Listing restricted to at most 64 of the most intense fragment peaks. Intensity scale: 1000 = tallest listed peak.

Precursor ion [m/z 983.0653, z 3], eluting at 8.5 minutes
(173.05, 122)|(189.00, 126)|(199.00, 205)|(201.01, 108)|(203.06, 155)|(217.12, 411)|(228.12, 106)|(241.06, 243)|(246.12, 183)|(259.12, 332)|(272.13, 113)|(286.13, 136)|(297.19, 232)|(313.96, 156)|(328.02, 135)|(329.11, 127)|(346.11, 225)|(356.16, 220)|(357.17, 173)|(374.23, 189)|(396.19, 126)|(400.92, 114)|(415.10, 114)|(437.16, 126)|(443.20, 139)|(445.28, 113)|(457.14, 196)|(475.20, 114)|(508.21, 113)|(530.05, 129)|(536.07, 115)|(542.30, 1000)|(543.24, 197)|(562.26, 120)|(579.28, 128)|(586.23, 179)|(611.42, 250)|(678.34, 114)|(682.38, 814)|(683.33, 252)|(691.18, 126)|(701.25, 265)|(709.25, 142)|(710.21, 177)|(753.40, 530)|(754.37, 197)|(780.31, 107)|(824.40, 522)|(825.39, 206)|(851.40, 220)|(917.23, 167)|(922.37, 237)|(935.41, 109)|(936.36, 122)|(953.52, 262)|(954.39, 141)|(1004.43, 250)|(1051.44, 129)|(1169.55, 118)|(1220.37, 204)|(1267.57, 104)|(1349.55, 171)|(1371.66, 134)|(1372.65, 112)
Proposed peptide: AEKQEDSESSEEESDSEEAAAS(+79.97)PAQVK (99%)
Calculated monoisotopic mass: 2946.1775 Da
Mass error: -1.2 ppm
Matched intensity: 56%
Cleavages seen: 17 of 26
From protein: Treacle protein (TCOF1, Q13428)
Protein positions: 756-782
Neutral mass: 2946.174 Da
Peak assignments: a2 at 173.05 | b2 at 201.01 | y2-H2O at 228.12 | y2 at 246.12 | y3-H2O at 356.16 | y3 at 374.23 | y4 at 445.28 | b4 at 457.14 | y5 at 542.30 | y5 M+1 at 543.24 | b5 at 586.23 | y7-H3PO4 at 682.38 | y7-H3PO4 M+1 at 683.33 | b6 at 701.25 | y6 at 709.25 | y8-H3PO4 at 753.40 | y8-H3PO4 M+1 at 754.37 | y7 at 780.31 | y9-H3PO4 at 824.40 | y9-H3PO4 M+1 at 825.39 | y8 at 851.40 | b8 at 917.23 | y9 at 922.37 | b9 or b18-H2O++ at 1004.43 | y10 at 1051.44 | y12-H3PO4 at 1169.55 | b11 at 1220.37 | y12 at 1267.57 | b12 at 1349.55

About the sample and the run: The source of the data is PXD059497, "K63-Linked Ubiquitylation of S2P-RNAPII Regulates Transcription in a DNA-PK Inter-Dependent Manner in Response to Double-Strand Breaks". Source species: Homo sapiens. The sample: strain: U2OS; material: cell lysate immunoprecipitate; treatment: untreated control; antibody: control IgG; extract: immunoprecipitation, on-bead digestion. The protease used was trypsin. Run on Orbitrap Fusion Lumos, fragmented with HCD. Expect fragment mass errors of up to 0.5 m/z.